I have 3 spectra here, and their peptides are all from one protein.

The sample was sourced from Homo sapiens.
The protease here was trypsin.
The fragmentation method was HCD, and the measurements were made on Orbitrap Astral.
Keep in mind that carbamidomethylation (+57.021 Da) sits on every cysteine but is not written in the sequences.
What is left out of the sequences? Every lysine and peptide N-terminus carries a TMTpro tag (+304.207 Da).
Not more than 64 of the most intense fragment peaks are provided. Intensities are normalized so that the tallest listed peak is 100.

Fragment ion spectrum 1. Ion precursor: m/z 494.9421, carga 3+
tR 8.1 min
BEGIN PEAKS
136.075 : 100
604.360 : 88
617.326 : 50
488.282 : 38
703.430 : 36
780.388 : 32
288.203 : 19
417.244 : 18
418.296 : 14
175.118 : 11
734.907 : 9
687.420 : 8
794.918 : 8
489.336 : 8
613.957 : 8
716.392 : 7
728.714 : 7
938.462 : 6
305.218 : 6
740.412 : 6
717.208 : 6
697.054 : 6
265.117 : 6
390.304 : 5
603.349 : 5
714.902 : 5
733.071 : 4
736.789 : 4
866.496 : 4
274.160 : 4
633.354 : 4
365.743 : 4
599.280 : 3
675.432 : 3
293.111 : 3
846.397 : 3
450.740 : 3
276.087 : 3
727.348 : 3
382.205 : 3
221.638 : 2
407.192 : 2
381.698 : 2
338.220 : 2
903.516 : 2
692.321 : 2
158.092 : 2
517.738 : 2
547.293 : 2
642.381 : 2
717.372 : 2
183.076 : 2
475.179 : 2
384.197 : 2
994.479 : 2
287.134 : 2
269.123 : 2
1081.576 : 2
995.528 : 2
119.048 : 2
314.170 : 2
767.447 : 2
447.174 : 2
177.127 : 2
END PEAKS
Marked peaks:
ion	m/z
Imm-Y	136.075
y1-NH3	158.092
y1	175.118
internal-YQ(deam)-CO	265.117
y2	288.203
internal-YQ(deam)	293.111
internal-AEL	314.170
y6-H2O++	381.698
a1	390.304
y3	417.244
b1	418.296
y4	488.282
b2	489.336
b3	604.360
y5	617.326
a4	675.432
b4	703.430
y6	780.388
b5	866.496
y8	994.479
b6	995.528
Best candidate: LADVYQ(deam)AELR [99%]

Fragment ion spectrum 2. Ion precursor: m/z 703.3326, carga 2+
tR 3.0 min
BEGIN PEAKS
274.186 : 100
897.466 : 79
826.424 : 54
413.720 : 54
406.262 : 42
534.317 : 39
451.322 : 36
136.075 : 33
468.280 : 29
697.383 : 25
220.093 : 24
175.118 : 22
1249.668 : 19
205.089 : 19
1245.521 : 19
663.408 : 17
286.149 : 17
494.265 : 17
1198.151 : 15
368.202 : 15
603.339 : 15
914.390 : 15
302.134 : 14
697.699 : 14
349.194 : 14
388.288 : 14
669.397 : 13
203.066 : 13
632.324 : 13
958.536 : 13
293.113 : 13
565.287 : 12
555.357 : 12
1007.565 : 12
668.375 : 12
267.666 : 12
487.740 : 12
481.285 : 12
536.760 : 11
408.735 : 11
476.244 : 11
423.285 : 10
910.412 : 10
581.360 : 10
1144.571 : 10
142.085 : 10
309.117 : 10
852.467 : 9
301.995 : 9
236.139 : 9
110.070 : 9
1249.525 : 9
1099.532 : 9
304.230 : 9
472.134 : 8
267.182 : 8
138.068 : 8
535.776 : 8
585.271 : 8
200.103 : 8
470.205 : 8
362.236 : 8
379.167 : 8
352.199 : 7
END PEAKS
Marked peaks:
ion	m/z
Imm-Y	136.075
y2-NH3	203.066
y2	220.093
b1	406.262
b2	534.317
a3	669.397
b3	697.383
b4	826.424
b5	897.466
b7	1099.532
Best candidate: TQYEAMASSN [99%]

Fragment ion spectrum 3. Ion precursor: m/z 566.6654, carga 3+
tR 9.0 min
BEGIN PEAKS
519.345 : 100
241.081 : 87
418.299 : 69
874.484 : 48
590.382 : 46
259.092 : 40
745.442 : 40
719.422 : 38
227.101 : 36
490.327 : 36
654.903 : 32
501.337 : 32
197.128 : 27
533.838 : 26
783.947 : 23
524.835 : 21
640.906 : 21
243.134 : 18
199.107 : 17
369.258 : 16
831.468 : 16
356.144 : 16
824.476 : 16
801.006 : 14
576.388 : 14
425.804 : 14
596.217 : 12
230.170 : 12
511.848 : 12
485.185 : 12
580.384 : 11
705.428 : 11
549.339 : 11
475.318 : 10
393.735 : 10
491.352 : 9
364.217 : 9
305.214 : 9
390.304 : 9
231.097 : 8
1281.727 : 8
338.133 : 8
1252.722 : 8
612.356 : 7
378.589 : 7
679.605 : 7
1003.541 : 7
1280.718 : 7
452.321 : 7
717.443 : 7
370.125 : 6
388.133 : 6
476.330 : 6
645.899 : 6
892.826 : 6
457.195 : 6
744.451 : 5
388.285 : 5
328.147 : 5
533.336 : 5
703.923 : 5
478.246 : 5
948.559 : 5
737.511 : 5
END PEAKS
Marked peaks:
ion	m/z
y2-H2O	243.134
tag ion	305.214
b1++	369.258
internal-EEE-H2O	370.125
internal-EEE	388.133
b2++	425.804
b3++	490.327
b4-H2O++	524.835
b4++	533.838
b5++	590.382
b6-H2O++	645.899
b6++	654.903
b7++	719.422
b1	737.511
b8++	783.947
Best candidate: KIESLEEEI [99%]

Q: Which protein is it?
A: Glial fibrillary acidic protein (GFAP, P14136).

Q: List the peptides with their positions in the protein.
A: LADVYQAELR (112-121), KIESLEEEI (189-197), TQYEAMASSN (240-249).

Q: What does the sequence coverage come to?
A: covered=29; length=432 residues; coverage=7%